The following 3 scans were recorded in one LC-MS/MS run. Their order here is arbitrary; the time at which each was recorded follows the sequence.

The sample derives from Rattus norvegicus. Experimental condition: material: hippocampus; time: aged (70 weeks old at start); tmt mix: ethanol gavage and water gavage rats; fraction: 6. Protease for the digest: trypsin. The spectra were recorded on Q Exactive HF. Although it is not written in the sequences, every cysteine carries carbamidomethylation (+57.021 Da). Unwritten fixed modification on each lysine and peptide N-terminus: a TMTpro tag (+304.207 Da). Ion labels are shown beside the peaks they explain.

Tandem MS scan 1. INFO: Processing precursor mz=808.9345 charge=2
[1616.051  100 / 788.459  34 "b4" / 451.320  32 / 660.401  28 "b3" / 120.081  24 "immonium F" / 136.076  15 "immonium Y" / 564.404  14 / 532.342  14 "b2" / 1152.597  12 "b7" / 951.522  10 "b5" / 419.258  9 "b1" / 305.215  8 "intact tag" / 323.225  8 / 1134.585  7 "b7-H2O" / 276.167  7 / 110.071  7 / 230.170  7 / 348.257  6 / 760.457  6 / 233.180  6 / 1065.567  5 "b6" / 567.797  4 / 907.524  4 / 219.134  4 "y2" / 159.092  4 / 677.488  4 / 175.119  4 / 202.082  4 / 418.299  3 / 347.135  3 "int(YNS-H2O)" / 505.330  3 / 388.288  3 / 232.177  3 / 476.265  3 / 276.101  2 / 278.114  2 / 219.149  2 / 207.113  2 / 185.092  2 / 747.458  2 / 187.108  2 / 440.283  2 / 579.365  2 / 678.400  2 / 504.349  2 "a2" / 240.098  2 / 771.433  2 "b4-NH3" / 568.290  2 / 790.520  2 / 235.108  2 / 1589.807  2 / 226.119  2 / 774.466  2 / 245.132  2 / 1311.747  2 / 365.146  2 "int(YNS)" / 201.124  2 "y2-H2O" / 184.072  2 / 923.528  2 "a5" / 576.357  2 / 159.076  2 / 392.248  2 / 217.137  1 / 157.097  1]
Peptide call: NIQQYNSFVSL
Confidence: 0.99
Also possible: none close
RT (min): 90.2

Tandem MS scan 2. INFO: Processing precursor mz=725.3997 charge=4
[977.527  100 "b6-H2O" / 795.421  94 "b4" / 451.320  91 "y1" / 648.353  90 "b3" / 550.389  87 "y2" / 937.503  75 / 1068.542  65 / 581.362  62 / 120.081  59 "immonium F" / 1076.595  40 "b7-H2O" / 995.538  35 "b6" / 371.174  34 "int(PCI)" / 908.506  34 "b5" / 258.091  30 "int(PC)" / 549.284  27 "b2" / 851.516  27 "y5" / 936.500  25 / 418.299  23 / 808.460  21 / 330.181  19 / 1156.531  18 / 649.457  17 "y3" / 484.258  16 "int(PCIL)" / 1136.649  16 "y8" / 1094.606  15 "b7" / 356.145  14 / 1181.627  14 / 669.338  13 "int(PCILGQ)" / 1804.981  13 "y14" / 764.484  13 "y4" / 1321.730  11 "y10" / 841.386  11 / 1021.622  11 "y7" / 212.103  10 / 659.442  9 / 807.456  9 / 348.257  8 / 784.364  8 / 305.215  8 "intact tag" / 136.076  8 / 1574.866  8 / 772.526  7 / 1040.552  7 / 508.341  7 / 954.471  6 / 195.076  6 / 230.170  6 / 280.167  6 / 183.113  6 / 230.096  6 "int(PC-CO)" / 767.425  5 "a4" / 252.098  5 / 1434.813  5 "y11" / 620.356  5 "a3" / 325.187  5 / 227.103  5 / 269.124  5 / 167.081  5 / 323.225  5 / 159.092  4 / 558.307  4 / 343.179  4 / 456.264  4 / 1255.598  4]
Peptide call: EDVFLSVPCILGQN[+0.9840]GISDVVK
Confidence: 0.98
Also possible: none close
RT (min): 102.6

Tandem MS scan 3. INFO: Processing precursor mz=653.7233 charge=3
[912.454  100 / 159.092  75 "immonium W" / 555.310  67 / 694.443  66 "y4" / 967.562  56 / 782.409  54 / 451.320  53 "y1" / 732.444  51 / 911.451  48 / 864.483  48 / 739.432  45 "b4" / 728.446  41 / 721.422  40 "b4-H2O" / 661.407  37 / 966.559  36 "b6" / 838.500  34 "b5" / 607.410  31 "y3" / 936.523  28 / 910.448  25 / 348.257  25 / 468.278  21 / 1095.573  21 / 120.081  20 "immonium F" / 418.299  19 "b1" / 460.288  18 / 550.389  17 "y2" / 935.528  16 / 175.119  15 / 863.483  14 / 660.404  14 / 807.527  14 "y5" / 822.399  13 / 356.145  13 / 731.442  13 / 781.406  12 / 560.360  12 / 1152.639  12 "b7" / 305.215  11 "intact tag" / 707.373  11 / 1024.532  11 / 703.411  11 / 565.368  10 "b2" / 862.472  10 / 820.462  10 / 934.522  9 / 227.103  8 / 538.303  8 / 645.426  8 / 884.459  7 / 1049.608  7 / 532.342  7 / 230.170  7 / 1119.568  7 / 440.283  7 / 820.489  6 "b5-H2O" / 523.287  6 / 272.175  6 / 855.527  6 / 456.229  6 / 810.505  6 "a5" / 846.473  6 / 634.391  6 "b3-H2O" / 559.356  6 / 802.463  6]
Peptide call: IFSSVQWLSGVK
Confidence: 0.99
Also possible: none close
RT (min): 95.3